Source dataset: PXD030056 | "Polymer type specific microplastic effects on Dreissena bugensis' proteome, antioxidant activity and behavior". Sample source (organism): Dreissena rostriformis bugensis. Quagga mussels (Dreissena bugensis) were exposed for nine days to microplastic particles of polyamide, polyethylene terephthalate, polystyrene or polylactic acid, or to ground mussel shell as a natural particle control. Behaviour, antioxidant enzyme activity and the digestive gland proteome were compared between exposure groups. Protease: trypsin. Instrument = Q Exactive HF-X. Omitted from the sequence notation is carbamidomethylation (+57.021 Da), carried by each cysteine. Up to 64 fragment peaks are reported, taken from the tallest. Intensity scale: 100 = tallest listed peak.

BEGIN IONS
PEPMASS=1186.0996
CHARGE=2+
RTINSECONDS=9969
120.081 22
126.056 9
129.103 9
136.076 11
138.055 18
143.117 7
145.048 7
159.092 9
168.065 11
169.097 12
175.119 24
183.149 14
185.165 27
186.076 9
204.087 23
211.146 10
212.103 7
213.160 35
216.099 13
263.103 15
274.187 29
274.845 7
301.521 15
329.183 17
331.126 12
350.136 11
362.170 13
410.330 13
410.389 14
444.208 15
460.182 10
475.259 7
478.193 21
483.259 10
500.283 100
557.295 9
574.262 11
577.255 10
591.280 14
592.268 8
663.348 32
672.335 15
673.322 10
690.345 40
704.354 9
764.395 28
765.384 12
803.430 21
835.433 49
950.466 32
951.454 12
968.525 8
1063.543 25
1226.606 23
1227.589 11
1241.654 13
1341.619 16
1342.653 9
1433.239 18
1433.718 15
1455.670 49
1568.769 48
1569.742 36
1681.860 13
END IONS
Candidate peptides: unassigned